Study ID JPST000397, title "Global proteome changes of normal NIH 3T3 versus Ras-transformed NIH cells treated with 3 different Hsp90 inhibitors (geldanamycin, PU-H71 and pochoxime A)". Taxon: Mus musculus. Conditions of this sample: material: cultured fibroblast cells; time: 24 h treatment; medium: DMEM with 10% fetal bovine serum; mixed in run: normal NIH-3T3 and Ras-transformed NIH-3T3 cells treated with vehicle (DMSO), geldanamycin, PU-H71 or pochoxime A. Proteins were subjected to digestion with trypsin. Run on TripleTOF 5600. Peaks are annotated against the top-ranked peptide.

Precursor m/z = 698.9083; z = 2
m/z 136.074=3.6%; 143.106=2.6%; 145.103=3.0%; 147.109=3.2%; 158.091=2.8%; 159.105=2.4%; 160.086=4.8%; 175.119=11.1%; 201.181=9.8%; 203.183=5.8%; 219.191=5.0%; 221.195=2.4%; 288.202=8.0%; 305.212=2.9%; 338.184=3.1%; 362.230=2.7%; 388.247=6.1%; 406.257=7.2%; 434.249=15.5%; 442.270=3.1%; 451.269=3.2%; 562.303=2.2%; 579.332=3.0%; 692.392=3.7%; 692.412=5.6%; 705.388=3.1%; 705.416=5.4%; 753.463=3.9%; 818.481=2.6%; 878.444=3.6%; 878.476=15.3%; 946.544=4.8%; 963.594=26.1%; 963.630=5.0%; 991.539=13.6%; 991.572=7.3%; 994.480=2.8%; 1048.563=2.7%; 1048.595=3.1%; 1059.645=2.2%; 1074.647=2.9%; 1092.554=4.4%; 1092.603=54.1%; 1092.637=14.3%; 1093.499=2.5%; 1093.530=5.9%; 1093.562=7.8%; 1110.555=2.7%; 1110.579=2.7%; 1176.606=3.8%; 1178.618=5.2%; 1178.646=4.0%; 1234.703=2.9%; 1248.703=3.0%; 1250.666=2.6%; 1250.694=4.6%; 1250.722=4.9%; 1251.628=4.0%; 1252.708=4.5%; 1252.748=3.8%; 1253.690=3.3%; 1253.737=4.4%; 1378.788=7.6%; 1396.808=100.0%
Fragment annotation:
y1 175.119
y2 338.184
y3 451.269
y4 579.332
y5 692.412
y7 878.476
y8 991.572
b1 406.257
b4 705.416
b5 818.481
b6 946.544
b7 1059.645
y1-NH3 158.091
y4-NH3 562.303
parent 1396.808
immonium Y 136.074
intact tag 305.212
Leading candidate: (itraq8)-TLGELQLYR (99%)
PTMs: an iTRAQ 8-plex tag on the N-terminus; Molecular formula: C56[13C]7H105N16[15N]O18; Monoisotopic mass: 1395.8029 Da; Error: -0.6 ppm; Share of listed intensity explained: 38%; Cleavages seen: 7 of 8; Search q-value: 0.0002; Neutral mass: 1395.802 Da; Order not fixed by the main ion series: G3-E4